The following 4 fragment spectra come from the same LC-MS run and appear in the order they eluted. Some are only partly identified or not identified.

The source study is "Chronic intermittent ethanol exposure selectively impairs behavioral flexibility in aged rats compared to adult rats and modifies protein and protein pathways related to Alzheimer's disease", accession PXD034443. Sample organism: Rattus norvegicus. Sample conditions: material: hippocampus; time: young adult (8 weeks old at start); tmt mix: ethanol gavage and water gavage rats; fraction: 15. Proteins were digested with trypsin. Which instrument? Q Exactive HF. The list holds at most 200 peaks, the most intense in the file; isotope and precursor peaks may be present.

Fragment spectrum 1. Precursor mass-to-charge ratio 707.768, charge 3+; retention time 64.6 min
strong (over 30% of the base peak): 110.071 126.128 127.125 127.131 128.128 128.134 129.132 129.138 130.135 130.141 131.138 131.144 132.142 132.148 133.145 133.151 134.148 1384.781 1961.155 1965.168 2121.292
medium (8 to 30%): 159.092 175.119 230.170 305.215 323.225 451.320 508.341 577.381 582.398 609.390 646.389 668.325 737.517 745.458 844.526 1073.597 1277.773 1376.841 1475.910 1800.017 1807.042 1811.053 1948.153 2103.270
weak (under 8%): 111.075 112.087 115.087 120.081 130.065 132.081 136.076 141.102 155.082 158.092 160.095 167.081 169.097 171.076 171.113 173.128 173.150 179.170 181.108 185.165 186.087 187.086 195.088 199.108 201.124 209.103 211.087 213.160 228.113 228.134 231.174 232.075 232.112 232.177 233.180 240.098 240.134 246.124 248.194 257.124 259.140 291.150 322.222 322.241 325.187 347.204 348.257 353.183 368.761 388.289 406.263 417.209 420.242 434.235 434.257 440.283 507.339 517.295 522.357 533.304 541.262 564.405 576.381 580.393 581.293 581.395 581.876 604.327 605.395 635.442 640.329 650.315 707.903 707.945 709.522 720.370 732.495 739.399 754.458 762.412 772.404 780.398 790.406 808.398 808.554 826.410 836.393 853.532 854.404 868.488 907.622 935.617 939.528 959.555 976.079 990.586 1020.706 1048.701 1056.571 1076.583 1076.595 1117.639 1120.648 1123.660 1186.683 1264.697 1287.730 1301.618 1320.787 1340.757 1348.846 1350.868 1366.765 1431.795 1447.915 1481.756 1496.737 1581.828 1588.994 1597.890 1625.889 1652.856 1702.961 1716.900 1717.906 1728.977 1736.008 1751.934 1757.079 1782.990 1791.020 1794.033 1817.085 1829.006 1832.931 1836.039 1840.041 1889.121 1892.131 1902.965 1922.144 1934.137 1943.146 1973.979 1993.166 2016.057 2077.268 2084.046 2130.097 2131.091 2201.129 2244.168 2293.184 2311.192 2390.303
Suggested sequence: [TMTpro]-K[TMTpro]PTLNDVVIVSATR 99%
Formula: C82[13C]14H167N21[15N]4O27
Explained intensity: 65%
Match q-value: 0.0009
Observed mass: 2120.282 Da
Stretches of unproven order: A12-T13
Annotated peaks: 175.119 [y1], 347.204 [y3], 434.235 [y4], 533.304 [y5], 646.389 [y6], 745.458 [y7], 844.526 [y8], 959.555 [y9], 1073.597 [y10], 1186.683 [y11], 1287.730 [y12], 1384.781 [y13], 737.517 [b1], 935.617 [b3], 1048.701 [b4], 581.876 [b5(2+)], 1277.773 [b6], 1376.841 [b7], 1475.910 [b8], 1588.994 [b9], 158.092 [y1-17], 259.140 [y2-17], 417.209 [y4-17], 1056.571 [y10-17], 1366.765 [y13-18], 1757.079 [b11-18], 709.522 [a1], 907.622 [a3], 1020.706 [a4], 1348.846 [a7], 1447.915 [a8], 2121.292 [precursor], 541.262 [int(PTLND)], 640.329 [int(PTLNDV)], 112.087 [imm(R-17)], 305.215 [whole tag], 126.128 [reporter ion], 127.125 [reporter ion], 127.131 [reporter ion], 128.128 [reporter ion], 128.134 [reporter ion], 129.132 [reporter ion], 129.138 [reporter ion], 130.135 [reporter ion], 130.141 [reporter ion], 131.138 [reporter ion], 131.144 [reporter ion], 132.142 [reporter ion], 132.148 [reporter ion], 133.145 [reporter ion], 133.151 [reporter ion], 134.148 [reporter ion]

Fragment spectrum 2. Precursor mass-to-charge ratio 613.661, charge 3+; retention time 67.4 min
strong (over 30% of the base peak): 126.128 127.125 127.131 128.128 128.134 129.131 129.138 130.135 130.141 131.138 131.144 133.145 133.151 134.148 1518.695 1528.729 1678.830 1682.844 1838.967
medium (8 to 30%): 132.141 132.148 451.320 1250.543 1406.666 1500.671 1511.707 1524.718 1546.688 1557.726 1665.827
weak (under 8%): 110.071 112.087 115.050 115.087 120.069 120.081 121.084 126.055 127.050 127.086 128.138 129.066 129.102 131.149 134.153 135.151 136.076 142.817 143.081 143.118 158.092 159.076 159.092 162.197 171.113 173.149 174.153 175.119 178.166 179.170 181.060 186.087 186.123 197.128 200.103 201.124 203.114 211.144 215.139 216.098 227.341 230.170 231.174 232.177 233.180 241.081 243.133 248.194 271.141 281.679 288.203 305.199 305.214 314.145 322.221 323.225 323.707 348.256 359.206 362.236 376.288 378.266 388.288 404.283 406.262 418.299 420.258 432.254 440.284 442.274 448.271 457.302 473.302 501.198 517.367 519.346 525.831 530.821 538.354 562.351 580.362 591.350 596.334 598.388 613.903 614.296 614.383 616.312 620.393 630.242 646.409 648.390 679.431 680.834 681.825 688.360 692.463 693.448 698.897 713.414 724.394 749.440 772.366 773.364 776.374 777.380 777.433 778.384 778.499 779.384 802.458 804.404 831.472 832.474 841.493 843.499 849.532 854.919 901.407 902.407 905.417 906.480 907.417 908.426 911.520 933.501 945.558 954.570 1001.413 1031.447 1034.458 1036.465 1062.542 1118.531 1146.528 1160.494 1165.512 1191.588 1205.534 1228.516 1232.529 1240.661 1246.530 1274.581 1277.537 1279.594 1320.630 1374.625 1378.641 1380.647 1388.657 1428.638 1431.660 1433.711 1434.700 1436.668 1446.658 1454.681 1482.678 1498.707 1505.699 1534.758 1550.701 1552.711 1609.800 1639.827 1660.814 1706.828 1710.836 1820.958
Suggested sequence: unassigned
Observed mass: 1837.961 Da

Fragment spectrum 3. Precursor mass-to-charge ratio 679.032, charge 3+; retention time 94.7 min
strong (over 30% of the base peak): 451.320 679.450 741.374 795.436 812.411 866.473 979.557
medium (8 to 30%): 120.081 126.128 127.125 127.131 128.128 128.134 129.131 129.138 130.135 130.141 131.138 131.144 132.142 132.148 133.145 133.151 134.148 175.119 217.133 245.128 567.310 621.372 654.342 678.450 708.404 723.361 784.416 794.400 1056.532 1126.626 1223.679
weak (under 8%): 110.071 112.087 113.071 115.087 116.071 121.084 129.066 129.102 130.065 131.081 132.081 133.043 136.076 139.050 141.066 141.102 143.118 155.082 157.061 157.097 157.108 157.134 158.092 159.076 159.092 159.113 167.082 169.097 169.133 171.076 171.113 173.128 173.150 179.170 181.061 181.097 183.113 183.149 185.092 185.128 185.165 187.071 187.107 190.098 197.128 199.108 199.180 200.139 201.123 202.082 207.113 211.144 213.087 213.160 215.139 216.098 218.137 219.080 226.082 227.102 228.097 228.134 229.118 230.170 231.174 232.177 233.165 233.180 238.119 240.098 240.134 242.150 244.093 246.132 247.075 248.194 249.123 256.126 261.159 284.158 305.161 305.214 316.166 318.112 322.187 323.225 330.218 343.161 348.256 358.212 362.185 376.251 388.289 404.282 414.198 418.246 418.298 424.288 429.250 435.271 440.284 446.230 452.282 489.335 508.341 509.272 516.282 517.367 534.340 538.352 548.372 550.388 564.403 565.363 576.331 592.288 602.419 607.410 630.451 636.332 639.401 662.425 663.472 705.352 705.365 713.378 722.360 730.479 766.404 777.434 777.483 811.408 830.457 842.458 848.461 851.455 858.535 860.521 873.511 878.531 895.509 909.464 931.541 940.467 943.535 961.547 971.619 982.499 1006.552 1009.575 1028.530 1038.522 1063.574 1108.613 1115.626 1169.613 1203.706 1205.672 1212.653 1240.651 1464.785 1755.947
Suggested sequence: [TMTpro]-FDSSAPFIASSSVLFR 99%
Formula: C88[13C]7H144N20[15N]2O27
Explained intensity: 73%
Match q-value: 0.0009
Observed mass: 2034.074 Da
Stretches of unproven order: none
Annotated peaks: 175.119 [y1], 322.187 [y2], 435.271 [y3], 534.340 [y4], 621.372 [y5], 708.404 [y6], 795.436 [y7], 866.473 [y8], 979.557 [y9], 1126.626 [y10], 1223.679 [y11], 452.282 [b1], 567.310 [b2], 654.342 [b3], 741.374 [b4], 812.411 [b5], 909.464 [b6], 1056.532 [b7], 1169.613 [b8], 1240.651 [b9], 157.108 [y1-18], 158.092 [y1-17], 305.161 [y2-17], 418.246 [y3-17], 848.461 [y8-18], 961.547 [y9-18], 1108.613 [y10-18], 1205.672 [y11-18], 636.332 [b3-18], 723.361 [b4-18], 794.400 [b5-18], 1038.522 [b7-18], 424.288 [a1], 713.378 [a4], 784.416 [a5], 1028.530 [a7], 1212.653 [a9], 131.081 [int(SA-28)], 141.066 [int(SA-18)], 141.102 [int(AP-28)], 157.134 [int(IA-28)], 159.076 [int(SA)], 159.113 [int(SV-28)], 169.097 [int(AP)], 185.128 [int(IA)], 185.165 [int(VL-28)], 187.107 [int(SV)], 213.160 [int(VL)], 217.133 [int(PF-28)], 233.165 [int(FI-28)], 245.128 [int(PF)], 261.159 [int(FI)], 316.166 [int(APF)], 343.161 [int(SSAP)], 358.212 [int(PFI)], 429.250 [int(APFI)], 516.282 [int(PFIAS)], 112.087 [imm(R-17)], 120.081 [imm(F)], 305.214 [whole tag], 126.128 [reporter ion], 127.125 [reporter ion], 127.131 [reporter ion], 128.128 [reporter ion], 128.134 [reporter ion], 129.131 [reporter ion], 129.138 [reporter ion], 130.135 [reporter ion], 130.141 [reporter ion], 131.138 [reporter ion], 131.144 [reporter ion], 132.142 [reporter ion], 132.148 [reporter ion], 133.145 [reporter ion], 133.151 [reporter ion], 134.148 [reporter ion], 121.084 [imm(F) iso1], 218.137 [int(PF-28) iso1], 246.132 [int(PF) iso1]

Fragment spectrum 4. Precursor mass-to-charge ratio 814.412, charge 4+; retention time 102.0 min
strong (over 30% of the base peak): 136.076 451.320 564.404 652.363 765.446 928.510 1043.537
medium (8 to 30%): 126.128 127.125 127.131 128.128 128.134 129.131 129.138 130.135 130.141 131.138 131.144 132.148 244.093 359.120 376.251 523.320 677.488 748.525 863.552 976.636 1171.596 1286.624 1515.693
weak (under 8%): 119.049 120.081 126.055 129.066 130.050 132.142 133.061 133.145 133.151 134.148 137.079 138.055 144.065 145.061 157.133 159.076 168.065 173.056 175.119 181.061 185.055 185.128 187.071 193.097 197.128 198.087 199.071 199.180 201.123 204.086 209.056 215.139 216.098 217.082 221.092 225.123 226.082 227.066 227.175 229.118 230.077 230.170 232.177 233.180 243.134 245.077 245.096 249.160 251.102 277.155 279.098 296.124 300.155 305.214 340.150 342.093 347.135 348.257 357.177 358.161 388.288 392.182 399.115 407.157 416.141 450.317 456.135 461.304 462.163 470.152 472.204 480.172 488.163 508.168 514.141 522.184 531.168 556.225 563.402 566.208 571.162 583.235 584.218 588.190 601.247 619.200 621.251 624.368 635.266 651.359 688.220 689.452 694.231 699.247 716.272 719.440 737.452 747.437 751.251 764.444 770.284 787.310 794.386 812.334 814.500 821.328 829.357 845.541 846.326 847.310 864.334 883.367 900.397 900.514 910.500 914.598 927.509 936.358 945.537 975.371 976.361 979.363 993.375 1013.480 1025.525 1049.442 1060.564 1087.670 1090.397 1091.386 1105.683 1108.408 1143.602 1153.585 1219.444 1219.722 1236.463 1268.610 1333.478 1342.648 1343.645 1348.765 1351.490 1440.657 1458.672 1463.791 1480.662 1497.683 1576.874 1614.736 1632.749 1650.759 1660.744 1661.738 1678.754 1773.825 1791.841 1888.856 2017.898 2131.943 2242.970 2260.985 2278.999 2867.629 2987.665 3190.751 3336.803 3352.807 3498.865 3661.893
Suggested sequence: [TMTpro]-AFELYDQDGN[Deamidated]GYIDENELDALLK[TMTpro] 99%
Formula: C133[13C]14H222N28[15N]4O50
Explained intensity: 85%
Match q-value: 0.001
Observed mass: 3253.619 Da
Stretches of unproven order: none
Annotated peaks: 451.320 [y1], 564.404 [y2], 677.488 [y3], 748.525 [y4], 863.552 [y5], 976.636 [y6], 1105.683 [y7], 1219.722 [y8], 1348.765 [y9], 1463.791 [y10], 1576.874 [y11], 376.251 [b1], 523.320 [b2], 652.363 [b3], 765.446 [b4], 928.510 [b5], 1043.537 [b6], 1171.596 [b7], 1286.624 [b8], 1343.645 [b9], 1458.672 [b10], 1515.693 [b11], 1678.754 [b12], 1791.841 [b13], 2278.999 [b17], 845.541 [y5-18], 1087.670 [y7-18], 747.437 [b4-18], 910.500 [b5-18], 1025.525 [b6-18], 1153.585 [b7-18], 1268.610 [b8-18], 1440.657 [b10-18], 1497.683 [b11-18], 1660.744 [b12-18], 1773.825 [b13-18], 1888.856 [b14-18], 2017.898 [b15-18], 2131.943 [b16-18], 2260.985 [b17-18], 348.257 [a1], 624.368 [a3], 737.452 [a4], 900.514 [a5], 1143.602 [a7], 1650.759 [a12], 145.061 [int(DG-28)], 157.133 [int(AL-28)], 159.076 [int(DA-28)], 173.056 [int(DG)], 185.128 [int(AL)], 187.071 [int(DA)], 193.097 [int(GY-28)], 199.180 [int(LL-28)], 201.123 [int(ID-28)], 215.139 [int(EL-28)], 216.098 [int(DQ-28)], 217.082 [int(DE-28)], 221.092 [int(GY)], 225.123 [int(EL-18)], 227.066 [int(DE-18)], 227.175 [int(LL)], 229.118 [int(ID)], 230.077 [int(GN[Deamidated]G)], 243.134 [int(EL)], 244.093 [int(DQ)], 245.077 [int(DE)], 249.160 [int(LY-28)], 251.102 [int(YD-28)], 277.155 [int(LY)], 279.098 [int(YD)], 300.155 [int(LDA)], 340.150 [int(IDE-18)], 357.177 [int(NEL)], 358.161 [int(IDE)], 359.120 [int(DQD)], 392.182 [int(LYD)], 407.157 [int(YDQ)], 416.141 [int(DQDG)], 472.204 [int(IDEN)], 488.163 [int(DENE)], 522.184 [int(YDQD)], 120.081 [imm(F)], 136.076 [imm(Y)], 305.214 [whole tag], 126.128 [reporter ion], 127.125 [reporter ion], 127.131 [reporter ion], 128.128 [reporter ion], 128.134 [reporter ion], 129.131 [reporter ion], 129.138 [reporter ion], 130.135 [reporter ion], 130.141 [reporter ion], 131.138 [reporter ion], 131.144 [reporter ion], 132.142 [reporter ion], 132.148 [reporter ion], 133.145 [reporter ion], 133.151 [reporter ion], 134.148 [reporter ion], 137.079 [imm(Y) iso1], 245.096 [int(DQ) iso1], 1661.738 [b12-18 iso1]